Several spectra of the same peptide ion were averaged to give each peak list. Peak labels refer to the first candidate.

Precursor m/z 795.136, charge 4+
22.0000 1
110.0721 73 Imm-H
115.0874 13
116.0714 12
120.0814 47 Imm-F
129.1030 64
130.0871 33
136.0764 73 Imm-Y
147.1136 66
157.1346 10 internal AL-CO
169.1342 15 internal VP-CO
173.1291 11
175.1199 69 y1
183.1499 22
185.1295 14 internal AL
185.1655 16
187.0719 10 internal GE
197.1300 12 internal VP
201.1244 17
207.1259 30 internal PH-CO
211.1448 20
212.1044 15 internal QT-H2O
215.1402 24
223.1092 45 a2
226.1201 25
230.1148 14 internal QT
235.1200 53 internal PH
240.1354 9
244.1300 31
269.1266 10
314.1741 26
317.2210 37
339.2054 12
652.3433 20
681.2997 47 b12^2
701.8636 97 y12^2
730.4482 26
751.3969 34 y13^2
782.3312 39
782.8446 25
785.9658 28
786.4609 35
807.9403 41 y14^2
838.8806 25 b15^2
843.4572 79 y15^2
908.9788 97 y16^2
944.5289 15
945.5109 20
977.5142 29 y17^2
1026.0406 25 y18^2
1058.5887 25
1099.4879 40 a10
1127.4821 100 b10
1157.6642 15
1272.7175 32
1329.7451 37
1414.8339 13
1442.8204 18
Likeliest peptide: SYSGERDNFAPHMALVPMVIEQTSRGER (confidence 0.90)
Elemental formula: C135H213N41O44S2; Explained intensity: 58%; Cleavages seen: 8 of 27; Residues whose order the peaks leave open: S1-A10, P17-E27

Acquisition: The sample under study is from Escherichia coli. Fragmentation was carried out by HCD.